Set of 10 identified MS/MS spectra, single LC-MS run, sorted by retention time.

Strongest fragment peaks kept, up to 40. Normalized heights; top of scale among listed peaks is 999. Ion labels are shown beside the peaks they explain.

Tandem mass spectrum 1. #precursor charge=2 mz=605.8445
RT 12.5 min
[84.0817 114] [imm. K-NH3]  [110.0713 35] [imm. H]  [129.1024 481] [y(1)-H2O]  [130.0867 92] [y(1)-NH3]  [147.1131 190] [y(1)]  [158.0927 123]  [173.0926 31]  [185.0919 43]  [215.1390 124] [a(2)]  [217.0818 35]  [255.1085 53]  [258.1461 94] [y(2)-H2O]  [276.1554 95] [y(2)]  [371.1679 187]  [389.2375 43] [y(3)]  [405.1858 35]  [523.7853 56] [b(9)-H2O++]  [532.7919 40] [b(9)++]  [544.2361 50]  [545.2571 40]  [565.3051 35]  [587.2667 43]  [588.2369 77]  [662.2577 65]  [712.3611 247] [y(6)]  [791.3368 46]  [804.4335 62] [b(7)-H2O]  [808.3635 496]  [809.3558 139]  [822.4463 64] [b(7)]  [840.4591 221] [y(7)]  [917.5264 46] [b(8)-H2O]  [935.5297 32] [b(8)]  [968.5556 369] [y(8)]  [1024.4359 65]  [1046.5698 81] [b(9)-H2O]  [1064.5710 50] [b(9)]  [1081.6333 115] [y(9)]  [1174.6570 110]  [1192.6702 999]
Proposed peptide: EIKKGHEIEK (high)
Modifications: none; Mass error: +2.2 ppm; Precursor neutral mass: 1209.674 Da; Order not fixed by the main ion series: G5-E7

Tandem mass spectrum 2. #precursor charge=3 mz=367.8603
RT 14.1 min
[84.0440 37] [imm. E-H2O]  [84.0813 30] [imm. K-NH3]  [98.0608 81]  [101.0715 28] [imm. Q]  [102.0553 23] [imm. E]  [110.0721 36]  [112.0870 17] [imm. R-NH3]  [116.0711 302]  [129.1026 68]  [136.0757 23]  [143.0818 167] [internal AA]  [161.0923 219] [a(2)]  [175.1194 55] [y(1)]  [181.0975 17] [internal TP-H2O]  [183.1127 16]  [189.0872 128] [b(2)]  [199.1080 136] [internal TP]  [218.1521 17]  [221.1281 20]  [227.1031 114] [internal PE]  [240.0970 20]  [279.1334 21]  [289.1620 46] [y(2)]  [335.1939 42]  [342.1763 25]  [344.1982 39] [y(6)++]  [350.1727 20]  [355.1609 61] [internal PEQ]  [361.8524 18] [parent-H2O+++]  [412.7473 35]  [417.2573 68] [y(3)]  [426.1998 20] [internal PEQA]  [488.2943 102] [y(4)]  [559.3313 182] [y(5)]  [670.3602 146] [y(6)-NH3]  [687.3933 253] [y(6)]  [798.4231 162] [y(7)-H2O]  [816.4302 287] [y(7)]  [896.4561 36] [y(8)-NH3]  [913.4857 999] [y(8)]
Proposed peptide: STPEQAAKNR (high)
Modifications: none; Mass error: +1.5 ppm; Precursor neutral mass: 1100.559 Da; Order not fixed by the main ion series: S1-T2

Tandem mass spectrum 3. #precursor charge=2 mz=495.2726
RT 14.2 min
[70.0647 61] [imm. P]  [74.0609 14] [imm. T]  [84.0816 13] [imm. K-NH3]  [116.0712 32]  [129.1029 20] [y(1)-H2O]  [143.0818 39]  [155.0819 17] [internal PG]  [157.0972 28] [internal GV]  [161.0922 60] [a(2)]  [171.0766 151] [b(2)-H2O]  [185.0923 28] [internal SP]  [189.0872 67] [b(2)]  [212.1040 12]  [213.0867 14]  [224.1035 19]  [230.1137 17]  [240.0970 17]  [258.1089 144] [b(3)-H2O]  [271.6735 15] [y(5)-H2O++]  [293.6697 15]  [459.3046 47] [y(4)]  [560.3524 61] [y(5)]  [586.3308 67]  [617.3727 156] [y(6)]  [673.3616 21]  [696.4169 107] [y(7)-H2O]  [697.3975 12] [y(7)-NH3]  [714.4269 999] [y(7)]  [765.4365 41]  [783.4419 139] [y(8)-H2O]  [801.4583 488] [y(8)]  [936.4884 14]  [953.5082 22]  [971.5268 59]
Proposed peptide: STSPGTGVRK (high)
Modifications: none; Mass error: +0.5 ppm; Precursor neutral mass: 988.531 Da; Order not fixed by the main ion series: S1-T2, G7-K10

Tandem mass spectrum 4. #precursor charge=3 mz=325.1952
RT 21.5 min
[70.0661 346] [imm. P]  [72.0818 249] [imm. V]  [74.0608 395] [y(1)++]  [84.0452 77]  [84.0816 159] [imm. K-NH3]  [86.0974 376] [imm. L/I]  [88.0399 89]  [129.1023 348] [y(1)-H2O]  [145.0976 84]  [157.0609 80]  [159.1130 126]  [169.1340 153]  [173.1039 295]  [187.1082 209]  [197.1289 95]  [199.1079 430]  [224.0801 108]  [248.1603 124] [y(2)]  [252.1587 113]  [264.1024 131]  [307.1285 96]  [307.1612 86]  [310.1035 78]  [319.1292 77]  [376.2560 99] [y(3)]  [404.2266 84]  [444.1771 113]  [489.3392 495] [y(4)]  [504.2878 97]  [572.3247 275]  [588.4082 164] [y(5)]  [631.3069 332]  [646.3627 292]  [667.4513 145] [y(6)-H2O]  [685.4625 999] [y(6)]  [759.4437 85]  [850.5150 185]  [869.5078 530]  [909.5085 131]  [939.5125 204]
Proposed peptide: NSSPVLKTK (high)
Modifications: none; Mass error: +3.5 ppm; Precursor neutral mass: 972.564 Da; Order not fixed by the main ion series: N1-S3

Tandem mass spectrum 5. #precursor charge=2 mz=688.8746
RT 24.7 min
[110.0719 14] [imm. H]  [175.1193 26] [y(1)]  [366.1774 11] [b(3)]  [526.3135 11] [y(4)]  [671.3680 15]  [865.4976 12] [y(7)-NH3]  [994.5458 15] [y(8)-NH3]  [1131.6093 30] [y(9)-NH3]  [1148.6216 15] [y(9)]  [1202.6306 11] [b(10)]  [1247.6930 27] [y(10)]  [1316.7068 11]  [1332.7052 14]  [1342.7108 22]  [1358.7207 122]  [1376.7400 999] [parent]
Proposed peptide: EVHELSRHLTR (fairly high)
Modifications: none; Mass error: +1.9 ppm; Precursor neutral mass: 1375.735 Da; Order not fixed by the main ion series: E4-R7, H8-T10

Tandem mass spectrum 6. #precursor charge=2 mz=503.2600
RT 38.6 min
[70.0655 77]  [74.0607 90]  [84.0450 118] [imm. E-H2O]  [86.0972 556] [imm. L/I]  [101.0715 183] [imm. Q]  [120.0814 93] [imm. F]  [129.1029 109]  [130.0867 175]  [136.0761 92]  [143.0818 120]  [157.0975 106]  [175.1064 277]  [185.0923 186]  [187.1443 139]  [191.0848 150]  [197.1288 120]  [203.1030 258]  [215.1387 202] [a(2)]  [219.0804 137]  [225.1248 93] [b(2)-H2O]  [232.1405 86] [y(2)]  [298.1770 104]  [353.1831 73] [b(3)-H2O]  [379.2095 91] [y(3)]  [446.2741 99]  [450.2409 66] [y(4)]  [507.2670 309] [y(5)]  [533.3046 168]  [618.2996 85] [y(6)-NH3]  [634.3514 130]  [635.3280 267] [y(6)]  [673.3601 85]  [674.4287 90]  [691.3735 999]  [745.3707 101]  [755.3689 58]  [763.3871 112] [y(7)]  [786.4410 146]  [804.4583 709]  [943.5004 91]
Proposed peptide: ELQQGAFGR (high)
Modifications: none; Mass error: +1.5 ppm; Precursor neutral mass: 1004.505 Da; Order not fixed by the main ion series: E1-L2, G8-R9

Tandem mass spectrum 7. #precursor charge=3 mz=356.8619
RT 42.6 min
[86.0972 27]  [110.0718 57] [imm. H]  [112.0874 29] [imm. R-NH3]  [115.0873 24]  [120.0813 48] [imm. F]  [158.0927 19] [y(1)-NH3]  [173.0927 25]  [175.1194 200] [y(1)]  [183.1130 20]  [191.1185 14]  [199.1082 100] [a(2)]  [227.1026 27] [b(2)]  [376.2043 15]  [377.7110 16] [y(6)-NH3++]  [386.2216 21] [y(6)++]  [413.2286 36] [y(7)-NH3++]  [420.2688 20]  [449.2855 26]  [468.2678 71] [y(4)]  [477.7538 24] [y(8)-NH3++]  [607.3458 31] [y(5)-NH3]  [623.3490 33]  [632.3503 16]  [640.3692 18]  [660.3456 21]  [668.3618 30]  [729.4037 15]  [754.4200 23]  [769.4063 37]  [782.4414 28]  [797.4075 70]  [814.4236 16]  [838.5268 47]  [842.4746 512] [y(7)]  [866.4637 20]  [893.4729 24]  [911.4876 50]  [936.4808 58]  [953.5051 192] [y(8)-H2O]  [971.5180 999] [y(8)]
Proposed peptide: PEAFRGVHR (high)
Modifications: none; Mass error: +1.3 ppm; Precursor neutral mass: 1067.564 Da; Order not fixed by the main ion series: F4-R5, G6-H8

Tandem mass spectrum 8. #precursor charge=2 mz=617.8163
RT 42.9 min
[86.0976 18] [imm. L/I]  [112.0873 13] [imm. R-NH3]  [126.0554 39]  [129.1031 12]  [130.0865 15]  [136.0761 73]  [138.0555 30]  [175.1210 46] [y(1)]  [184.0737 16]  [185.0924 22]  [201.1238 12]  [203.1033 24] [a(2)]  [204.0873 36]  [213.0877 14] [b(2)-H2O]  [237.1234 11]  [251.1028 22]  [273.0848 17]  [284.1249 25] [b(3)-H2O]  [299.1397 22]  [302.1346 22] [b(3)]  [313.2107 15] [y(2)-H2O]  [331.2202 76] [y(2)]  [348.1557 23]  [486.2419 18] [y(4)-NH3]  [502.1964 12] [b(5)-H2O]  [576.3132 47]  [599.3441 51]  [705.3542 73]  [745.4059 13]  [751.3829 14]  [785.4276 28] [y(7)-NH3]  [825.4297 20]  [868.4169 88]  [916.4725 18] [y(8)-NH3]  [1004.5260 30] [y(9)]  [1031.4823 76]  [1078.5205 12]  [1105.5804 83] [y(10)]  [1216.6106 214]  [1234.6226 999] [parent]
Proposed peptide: ETAMSVIGDRR (high)
Modifications: none; Mass error: +3.6 ppm; Precursor neutral mass: 1233.618 Da; Order not fixed by the main ion series: M4-D9

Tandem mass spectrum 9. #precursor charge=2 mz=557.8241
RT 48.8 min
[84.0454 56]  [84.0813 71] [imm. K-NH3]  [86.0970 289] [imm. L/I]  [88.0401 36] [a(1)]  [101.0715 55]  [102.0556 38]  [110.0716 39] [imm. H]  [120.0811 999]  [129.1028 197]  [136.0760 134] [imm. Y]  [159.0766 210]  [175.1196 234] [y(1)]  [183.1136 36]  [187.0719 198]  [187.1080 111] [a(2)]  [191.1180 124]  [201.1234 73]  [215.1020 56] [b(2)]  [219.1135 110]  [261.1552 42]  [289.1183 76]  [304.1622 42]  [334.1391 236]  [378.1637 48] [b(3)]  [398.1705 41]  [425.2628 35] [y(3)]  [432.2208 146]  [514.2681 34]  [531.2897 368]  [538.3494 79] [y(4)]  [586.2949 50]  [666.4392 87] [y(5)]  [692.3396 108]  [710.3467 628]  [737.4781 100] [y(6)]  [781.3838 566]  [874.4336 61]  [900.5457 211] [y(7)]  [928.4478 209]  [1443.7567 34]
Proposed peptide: DVYAKLLHR (high)
Modifications: none; Mass error: +3.7 ppm; Precursor neutral mass: 1113.634 Da; Order not fixed by the main ion series: D1-V2, L7-H8

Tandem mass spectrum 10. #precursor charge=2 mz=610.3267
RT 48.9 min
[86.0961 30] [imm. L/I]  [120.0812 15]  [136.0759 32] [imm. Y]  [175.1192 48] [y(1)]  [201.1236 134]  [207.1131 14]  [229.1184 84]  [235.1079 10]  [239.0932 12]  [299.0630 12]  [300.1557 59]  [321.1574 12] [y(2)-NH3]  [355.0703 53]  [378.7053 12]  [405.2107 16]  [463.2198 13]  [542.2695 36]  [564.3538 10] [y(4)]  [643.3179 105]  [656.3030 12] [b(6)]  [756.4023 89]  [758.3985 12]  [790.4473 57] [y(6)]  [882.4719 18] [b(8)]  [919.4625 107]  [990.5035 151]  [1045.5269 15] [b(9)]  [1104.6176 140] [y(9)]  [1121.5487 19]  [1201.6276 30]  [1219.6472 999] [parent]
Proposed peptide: DASRPELLYR (high)
Modifications: none; Mass error: +2.6 ppm; Precursor neutral mass: 1218.639 Da; Order not fixed by the main ion series: A2-R4, P5-E6

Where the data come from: Taxonomy: Homo sapiens. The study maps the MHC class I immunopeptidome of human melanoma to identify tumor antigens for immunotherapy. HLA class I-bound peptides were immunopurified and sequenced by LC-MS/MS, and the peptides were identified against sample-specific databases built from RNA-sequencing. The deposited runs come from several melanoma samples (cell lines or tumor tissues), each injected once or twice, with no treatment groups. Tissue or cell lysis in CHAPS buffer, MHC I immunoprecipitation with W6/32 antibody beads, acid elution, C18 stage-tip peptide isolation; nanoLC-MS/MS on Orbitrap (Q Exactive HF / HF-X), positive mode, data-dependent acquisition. Conditions of this sample: extract: MHC class I immunoprecipitated peptides. The peptides were measured without protease digestion.